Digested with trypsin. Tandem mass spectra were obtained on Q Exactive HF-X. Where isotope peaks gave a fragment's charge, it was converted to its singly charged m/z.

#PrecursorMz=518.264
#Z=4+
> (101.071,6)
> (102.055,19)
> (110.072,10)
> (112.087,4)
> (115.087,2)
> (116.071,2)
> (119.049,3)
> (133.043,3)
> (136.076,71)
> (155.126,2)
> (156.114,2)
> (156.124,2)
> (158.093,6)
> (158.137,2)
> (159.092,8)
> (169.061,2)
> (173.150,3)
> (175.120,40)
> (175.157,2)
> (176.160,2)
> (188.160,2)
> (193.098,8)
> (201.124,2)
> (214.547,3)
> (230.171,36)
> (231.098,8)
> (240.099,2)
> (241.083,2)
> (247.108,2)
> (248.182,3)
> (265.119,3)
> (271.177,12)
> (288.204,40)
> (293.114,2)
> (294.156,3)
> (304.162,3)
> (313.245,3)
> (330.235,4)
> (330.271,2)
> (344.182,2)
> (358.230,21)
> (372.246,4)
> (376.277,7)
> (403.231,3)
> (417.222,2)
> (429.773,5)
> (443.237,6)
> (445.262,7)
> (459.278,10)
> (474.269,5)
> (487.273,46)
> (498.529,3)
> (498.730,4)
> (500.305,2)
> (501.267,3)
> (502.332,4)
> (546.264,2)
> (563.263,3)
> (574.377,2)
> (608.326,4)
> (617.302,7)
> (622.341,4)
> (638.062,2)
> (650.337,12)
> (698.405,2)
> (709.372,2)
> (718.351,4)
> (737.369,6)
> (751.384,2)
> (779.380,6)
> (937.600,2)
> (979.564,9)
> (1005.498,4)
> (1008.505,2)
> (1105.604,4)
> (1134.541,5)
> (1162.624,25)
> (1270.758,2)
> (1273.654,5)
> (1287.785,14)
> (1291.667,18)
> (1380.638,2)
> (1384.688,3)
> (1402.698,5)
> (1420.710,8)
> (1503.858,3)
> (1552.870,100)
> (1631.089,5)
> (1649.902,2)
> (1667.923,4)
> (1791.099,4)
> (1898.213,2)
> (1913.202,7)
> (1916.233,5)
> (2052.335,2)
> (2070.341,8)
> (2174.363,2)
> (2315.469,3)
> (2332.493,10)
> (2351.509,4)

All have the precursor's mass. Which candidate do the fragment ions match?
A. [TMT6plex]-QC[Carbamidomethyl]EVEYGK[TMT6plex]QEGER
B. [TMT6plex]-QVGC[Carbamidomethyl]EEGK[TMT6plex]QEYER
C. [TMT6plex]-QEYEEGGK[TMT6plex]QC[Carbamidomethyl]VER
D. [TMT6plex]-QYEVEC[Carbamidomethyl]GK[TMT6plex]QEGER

Answer C: [TMT6plex]-QEYEEGGK[TMT6plex]QC[Carbamidomethyl]VER.

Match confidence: 99%
Assignments:
ion	m/z
immonium Q	101.071
immonium E	102.055
immonium R-NH3	112.087
immonium C(cam)	133.043
immonium Y	136.076
y1-NH3	158.093
y1	175.120
cleaved tag	230.171
y2	304.162
a1	330.235
b1	358.230
y3	403.231
a2	459.278
b2	487.273
y4	563.263
a3	622.341
b3	650.337
a4	751.384
b4	779.380
y7	1105.604
y8	1162.624
y9-H2O	1273.654
y9	1291.667
y10-H2O	1402.698
y10	1420.710